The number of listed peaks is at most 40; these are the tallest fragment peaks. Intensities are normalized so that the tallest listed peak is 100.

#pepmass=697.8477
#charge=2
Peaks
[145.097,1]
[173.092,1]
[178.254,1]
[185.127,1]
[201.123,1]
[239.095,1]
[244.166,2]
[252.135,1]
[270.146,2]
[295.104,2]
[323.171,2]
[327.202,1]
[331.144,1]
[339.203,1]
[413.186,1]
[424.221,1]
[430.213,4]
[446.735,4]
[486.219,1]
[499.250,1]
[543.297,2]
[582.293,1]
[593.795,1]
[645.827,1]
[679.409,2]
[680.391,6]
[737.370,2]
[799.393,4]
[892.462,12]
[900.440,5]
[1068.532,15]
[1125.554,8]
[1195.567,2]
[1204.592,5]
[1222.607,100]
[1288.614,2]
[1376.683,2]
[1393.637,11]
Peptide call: TAPGPATTQAGDAAR[Label:13C(6)15N(4)]
ID confidence: confident, 99%
PTMs: a heavy SILAC label on R15
Monoisotopic mass: 1393.6825 Da
Error: -1.2 ppm
Intensity explained: 70%
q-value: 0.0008
Species: Homo sapiens
Order taken from the database: T1-A2, T8-A10, G11-D12
Peak assignments:
* 145.097 = a2
* 173.092 = b2
* 185.127 = y1
* 252.135 = b3-H2O
* 270.146 = b3
* 323.171 = int(APGP)
* 327.202 = y3
* 424.221 = b5
* 499.250 = y5
* 799.393 = y8
* 900.440 = y9
* 1068.532 = y11
* 1125.554 = y12
* 1204.592 = y13-H2O
* 1222.607 = y13

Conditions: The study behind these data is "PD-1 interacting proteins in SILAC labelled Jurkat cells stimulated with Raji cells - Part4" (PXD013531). Derived from Homo sapiens. The sample: strain: Jurkat T cells with heavy-labelled Raji B cells; material: PD-1-OST affinity-purified complexes from cell lysate; extract: Strep-Tactin affinity purification. Digestion was done with trypsin. The peptides were measured on Orbitrap Fusion Lumos. Charge deconvolution was applied to those fragments whose charge was readable.